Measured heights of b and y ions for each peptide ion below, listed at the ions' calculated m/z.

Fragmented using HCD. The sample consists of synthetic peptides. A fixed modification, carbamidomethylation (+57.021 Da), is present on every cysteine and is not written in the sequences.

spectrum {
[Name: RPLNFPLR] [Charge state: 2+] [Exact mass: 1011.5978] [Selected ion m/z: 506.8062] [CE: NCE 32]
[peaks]
175.119 : 1.00 y1+
254.161 : 0.02 b2+
288.203 : 0.16 y2+
314.682 : 0.04 b5++
363.208 : 0.05 b6++
367.245 : 0.03 b3+
385.256 : 0.07 y3+
428.756 : 0.17 y7++
481.288 : 0.14 b4+
532.324 : 0.06 y4+
628.357 : 0.40 b5+
646.367 : 0.12 y5+
725.409 : 0.02 b6+
759.451 : 0.09 y6+
838.493 : 0.35 b7+
856.504 : 0.66 y7+
}

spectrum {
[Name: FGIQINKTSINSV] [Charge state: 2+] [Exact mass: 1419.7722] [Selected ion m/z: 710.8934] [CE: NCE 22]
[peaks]
118.086 : 0.03 y1+
205.097 : 0.11 b2+
205.118 : 0.43 y2+
318.181 : 0.31 b3+
319.161 : 0.75 y3+
432.245 : 0.10 y4+
446.240 : 0.62 b4+
495.274 : 0.03 b9++
519.277 : 0.11 y5+
551.816 : 0.05 b10++
552.306 : 0.34 y10++
559.324 : 0.52 b5+
608.848 : 0.98 y11++
620.325 : 0.13 y6+
637.359 : 0.07 y12++
652.354 : 1.00 b12++
673.367 : 0.15 b6+
748.420 : 0.15 y7+
801.462 : 0.11 b7+
862.463 : 0.69 y8+
902.509 : 0.16 b8+
975.547 : 0.51 y9+
989.541 : 0.18 b9+
1102.625 : 0.54 b10+
1103.605 : 0.48 y10+
1216.690 : 0.16 y11+
1273.711 : 0.02 y12+
}

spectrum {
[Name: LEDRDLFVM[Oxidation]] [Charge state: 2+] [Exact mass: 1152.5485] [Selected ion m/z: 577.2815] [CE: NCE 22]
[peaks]
166.053 : 0.84 y1+
243.134 : 0.05 b2+
265.122 : 0.39 y2+
412.190 : 0.10 y3+
445.224 : 0.04 b7++
494.759 : 0.05 b8++
514.262 : 0.01 b4+
520.740 : 0.01 y8++
629.289 : 0.02 b5+
742.373 : 0.16 b6+
889.441 : 0.57 b7+
911.429 : 0.12 y7+
988.510 : 1.00 b8+
1040.472 : 0.04 y8+
}

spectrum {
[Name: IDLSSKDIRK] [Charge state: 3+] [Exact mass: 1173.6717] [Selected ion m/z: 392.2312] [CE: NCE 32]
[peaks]
147.113 : 0.18 y1+
208.653 : 0.03 y3++
229.118 : 0.44 b2+
266.166 : 0.03 y4++
303.214 : 0.07 y2+
330.214 : 0.09 y5++
373.730 : 0.26 y6++
416.298 : 1.00 y3+
417.246 : 0.68 y7++
473.788 : 0.28 y8++
531.325 : 0.77 y4+
659.420 : 0.20 y5+
746.452 : 0.42 y6+
833.484 : 0.72 y7+
}